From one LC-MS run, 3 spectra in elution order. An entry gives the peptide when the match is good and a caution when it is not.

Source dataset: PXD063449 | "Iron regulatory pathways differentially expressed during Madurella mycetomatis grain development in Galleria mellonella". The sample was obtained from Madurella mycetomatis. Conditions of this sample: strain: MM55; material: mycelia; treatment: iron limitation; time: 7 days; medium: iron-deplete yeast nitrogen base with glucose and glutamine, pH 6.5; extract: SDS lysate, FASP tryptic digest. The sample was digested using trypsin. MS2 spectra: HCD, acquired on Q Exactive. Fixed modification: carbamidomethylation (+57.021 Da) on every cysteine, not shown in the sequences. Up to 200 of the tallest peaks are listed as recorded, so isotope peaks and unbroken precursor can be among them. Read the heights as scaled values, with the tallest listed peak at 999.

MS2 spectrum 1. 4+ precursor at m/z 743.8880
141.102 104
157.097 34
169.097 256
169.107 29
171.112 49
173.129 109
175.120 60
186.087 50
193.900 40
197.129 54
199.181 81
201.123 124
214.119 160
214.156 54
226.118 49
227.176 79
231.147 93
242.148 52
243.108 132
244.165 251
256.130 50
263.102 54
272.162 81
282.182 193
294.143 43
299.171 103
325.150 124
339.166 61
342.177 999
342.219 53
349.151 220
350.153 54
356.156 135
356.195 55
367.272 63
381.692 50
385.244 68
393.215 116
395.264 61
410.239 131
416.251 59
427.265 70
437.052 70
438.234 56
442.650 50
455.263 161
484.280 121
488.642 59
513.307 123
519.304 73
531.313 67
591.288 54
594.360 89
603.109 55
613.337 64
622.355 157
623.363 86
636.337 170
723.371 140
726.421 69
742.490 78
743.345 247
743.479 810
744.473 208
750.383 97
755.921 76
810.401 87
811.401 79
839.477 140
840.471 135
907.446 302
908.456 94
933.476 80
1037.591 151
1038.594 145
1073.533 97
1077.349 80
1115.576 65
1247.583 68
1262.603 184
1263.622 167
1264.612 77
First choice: LSPALIVEHGKDIQHAPGSNPSSGFSTPK at M+1 (90%)
Assignments: 173.129 a2, 201.123 b2, 244.165 y2, 636.337 y6, 723.371 y7, 810.401 y8, 811.401 y8 isotope, 907.446 y9, 908.456 y9 isotope, 1262.603 y13

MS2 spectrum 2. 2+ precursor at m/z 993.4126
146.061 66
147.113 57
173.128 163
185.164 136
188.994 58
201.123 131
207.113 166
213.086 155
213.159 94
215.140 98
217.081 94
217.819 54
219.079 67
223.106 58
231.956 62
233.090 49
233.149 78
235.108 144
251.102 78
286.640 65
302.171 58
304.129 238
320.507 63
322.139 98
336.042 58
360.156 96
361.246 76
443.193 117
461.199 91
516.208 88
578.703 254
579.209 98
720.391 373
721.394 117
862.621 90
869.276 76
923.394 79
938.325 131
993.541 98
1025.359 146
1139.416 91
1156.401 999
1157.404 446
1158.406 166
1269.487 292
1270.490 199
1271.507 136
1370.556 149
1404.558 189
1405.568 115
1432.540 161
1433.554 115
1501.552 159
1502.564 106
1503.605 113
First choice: MSFCDDREDIYSFSLT (80%)
Assignments: 215.140 y2-H2O, 219.079 b2, 233.149 y2, 302.171 y3-H2O, 304.129 internal-SFS-H2O, 322.139 internal-SFS, 578.703 b9++, 579.209 b9++ isotope, 1156.401 b9, 1157.404 b9 isotope, 1158.406 b9 2nd isotope, 1269.487 b10, 1270.490 b10 isotope, 1404.558 a11, 1405.568 a11 isotope, 1432.540 b11, 1433.554 b11 isotope

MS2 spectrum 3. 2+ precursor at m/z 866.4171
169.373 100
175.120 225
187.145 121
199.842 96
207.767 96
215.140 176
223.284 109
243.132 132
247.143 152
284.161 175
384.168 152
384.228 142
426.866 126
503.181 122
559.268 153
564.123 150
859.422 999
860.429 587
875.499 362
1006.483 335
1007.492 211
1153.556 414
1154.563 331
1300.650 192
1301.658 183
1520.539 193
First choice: STLEFFFPWCGLAR at M+1 (90%)
Assignments: 175.120 y1, 187.145 internal-TL-CO, 215.140 internal-TL, 243.132 internal-LE, 284.161 b3-H2O, 559.268 y5-NH3, 859.422 y7, 860.429 y7 isotope, 1006.483 y8, 1007.492 y8 isotope, 1153.556 y9, 1154.563 y9 isotope, 1300.650 y10, 1301.658 y10 isotope